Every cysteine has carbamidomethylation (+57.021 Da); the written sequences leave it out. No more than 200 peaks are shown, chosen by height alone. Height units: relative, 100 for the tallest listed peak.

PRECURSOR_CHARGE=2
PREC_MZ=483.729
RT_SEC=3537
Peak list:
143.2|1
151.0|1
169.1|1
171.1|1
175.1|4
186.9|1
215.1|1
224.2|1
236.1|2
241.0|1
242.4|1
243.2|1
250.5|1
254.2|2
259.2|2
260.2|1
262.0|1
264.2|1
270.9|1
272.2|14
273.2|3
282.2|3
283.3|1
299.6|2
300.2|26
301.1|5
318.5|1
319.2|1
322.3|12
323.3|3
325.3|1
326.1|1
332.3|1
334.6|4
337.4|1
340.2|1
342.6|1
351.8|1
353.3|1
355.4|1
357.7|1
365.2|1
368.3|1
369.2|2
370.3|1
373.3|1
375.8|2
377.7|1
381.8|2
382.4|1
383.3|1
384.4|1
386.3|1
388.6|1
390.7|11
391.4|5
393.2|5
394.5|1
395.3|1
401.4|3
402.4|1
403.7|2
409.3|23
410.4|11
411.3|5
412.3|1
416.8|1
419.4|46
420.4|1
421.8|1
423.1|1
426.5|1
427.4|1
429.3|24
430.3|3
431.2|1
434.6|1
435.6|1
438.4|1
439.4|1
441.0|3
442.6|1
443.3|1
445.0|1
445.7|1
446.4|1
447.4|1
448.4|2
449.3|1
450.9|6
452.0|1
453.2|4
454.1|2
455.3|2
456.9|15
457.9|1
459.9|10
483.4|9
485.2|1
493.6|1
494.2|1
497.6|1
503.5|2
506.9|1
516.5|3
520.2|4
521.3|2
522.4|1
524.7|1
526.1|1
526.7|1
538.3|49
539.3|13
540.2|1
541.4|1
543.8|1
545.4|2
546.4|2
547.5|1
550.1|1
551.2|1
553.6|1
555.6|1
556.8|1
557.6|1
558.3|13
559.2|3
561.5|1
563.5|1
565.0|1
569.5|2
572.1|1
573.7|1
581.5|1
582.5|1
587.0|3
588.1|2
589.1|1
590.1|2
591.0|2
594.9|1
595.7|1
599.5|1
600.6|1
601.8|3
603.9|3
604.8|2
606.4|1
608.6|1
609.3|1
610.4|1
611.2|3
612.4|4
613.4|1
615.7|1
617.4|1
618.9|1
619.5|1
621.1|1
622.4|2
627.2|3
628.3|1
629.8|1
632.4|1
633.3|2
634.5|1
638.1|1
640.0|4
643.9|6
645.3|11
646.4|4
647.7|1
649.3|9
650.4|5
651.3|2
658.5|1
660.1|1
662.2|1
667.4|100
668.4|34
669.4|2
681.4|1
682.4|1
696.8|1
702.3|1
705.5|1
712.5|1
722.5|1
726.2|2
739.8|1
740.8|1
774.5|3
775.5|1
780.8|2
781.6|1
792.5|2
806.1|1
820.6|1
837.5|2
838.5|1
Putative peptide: [Acetyl]-SGLEESFR
P(correct): 99%
Close rivals: none in contention
PTMs: acetylation on the N-terminus; Chemical formula: C41H63N11O16; Cleavages seen: 7 of 7; Organism: Gallus gallus; Order not shown by the fragments: none
Fragment matches: 175.1 = y1; 272.2 = a3; 282.2 = b3-H2O; 300.2 = b3; 322.3 = y2; 390.7 = y6 2+; 409.3 = y3; 419.4 = y7 2+; 429.3 = b4; 430.3 = b4 iso1; 520.2 = y4-H2O; 538.3 = y4; 539.3 = y4 iso1; 558.3 = b5; 559.2 = b5 iso1; 627.2 = b6-H2O; 628.3 = b6-H2O iso1; 645.3 = b6; 646.4 = b6 iso1; 649.3 = y5-H2O; 650.4 = y5-H2O iso1; 667.4 = y5; 668.4 = y5 iso1; 774.5 = b7-H2O; 775.5 = b7-H2O iso1; 837.5 = y7; 838.5 = y7 iso1

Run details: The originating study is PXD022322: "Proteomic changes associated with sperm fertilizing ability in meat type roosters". This one is from Gallus gallus. Sample conditions: material: spermatozoa. Proteins were cut into peptides with trypsin. The data come from LTQ Orbitrap Velos. Fragment m/z values are accurate only to about 0.5.